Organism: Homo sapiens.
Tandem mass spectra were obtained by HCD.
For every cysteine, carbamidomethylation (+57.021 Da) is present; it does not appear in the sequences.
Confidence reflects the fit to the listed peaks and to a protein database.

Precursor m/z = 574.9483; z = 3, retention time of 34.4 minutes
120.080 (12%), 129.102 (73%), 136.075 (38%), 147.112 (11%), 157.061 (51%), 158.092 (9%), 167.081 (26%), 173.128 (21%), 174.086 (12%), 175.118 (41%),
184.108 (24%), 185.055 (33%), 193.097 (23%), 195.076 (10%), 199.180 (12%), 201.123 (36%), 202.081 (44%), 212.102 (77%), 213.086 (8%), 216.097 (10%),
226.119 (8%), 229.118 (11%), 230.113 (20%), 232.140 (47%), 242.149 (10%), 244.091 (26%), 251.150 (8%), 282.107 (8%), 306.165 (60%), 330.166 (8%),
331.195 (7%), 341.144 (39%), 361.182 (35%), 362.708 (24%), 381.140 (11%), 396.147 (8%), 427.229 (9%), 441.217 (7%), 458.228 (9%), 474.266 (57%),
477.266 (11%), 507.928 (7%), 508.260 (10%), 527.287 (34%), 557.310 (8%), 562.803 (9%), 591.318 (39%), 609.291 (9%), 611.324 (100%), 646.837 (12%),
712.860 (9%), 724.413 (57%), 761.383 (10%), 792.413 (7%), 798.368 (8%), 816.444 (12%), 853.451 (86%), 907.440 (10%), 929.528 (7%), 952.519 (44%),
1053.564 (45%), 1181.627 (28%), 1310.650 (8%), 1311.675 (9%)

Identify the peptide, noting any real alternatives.
SNPNEGATVEIHLEGR
Match confidence: 99%

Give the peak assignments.
158.092 y1-NH3, 173.128 int(TV-CO), 174.086 a2, 175.118 y1, 184.108 int(NP-CO), 185.055 b2-NH3, 201.123 int(TV), 202.081 b2, 212.102 int(NP), 216.097 int(NE-CO), 229.118 int(VE), 230.113 int(GAT), 232.140 y2, 244.091 int(NE), 251.150 int(IH), 282.107 b3-NH3, 306.165 y5^2+, 330.166 int(TVE), 341.144 int(PNE), 361.182 y3, 362.708 y6^2+, 396.147 b4-NH3, 427.229 y7^2+, 474.266 y4, 507.928 y14^3+, 508.260 y14^3+ iso1, 527.287 y9^2+, 562.803 y10^2+, 591.318 y11^2+, 611.324 y5, 646.837 y12-H2O^2+, 712.860 y13^2+, 724.413 y6, 761.383 y14^2+, 853.451 y7, 952.519 y8, 1053.564 y9, 1181.627 y11